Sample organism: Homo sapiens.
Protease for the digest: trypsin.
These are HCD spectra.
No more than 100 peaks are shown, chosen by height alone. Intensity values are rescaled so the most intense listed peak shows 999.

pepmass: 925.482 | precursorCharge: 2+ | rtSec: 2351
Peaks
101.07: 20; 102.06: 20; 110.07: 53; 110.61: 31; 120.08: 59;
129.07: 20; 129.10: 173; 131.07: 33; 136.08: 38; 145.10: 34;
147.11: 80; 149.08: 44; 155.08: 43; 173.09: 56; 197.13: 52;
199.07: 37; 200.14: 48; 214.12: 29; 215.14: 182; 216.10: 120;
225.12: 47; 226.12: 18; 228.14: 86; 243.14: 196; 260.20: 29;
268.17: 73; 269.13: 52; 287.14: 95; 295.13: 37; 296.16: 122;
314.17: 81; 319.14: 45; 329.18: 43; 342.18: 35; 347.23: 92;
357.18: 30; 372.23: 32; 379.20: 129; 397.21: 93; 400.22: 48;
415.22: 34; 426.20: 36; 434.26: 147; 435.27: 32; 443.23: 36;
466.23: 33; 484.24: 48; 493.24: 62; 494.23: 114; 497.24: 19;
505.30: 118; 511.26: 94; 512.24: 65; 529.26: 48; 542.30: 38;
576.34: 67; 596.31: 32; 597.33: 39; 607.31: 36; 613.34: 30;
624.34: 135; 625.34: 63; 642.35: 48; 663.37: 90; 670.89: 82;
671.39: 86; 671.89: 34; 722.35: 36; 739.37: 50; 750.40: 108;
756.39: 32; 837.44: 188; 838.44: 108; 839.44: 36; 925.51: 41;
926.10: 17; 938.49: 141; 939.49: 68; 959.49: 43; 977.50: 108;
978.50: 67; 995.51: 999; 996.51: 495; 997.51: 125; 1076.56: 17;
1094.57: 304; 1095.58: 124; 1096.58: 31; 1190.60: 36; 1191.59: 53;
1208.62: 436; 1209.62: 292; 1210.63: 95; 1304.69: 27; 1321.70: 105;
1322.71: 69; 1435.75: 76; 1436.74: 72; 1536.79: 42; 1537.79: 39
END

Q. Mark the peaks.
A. 147.11 y1 +K, 260.20 y2 +L, 347.23 y3 +S, 434.26 y4 +S, 505.30 y5 +A, 576.34 y6 +A, 663.37 y7 +S, 750.40 y8 +S, 837.44 y9 +S, 938.49 y10 +T, 995.51 y11 +G, 1094.57 y12 +V, 1208.62 y13 +N, 1321.70 y14 +L, 1435.75 y15 +N, 1536.79 y16 +T, 243.14 b2 +EL, 314.17 b3 +A, 415.22 b4 +T, 529.26 b5 +N, 642.35 b6 +L, 756.39 b7 +N, 129.10 y1-H2O, 977.50 y11-H2O, 1076.56 y12-H2O, 1190.60 y13-H2O, 1191.59 y13-NH3, 1304.69 y14-NH3, 225.12 b2-H2O, 296.16 b3-H2O, 397.21 b4-H2O, 511.26 b5-H2O, 512.24 b5-NH3, 624.34 b6-H2O, 739.37 b7-NH3, 102.06 a1, 215.14 a2, 145.10 internal AT-CO, 155.08 internal AT-H2O, 173.09 internal AT, 200.14 internal NL-CO, 214.12 internal NV, 216.10 internal TN, 228.14 internal NL, 269.13 internal ATN-H2O, 287.14 internal ATN, 329.18 internal TNL, 342.18 internal NLN, 400.22 internal LATN, 443.23 internal TNLN, 435.27 y4 isotope, 625.34 b6-H2O isotope, 838.44 y9 isotope, 839.44 y9 2nd isotope, 939.49 y10 isotope, 978.50 y11-H2O isotope, 996.51 y11 isotope, 997.51 y11 2nd isotope, 1095.58 y12 isotope, 1096.58 y12 2nd isotope, 1209.62 y13 isotope, 1210.63 y13 2nd isotope, 1322.71 y14 isotope, 1436.74 y15 isotope, 1537.79 y16 isotope

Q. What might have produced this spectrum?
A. ELATNLNVGTSSSAASSLK, 99%

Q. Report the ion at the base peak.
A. The signal at m/z 995.51 is annotated y11: the last 11 residues (GTSSSAASSLK), charge 1+.

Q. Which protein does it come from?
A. AT-rich interactive domain-containing protein 1A (ARID1A, O14497), residues 1075 to 1093; it is shared, with other genes numbering 1.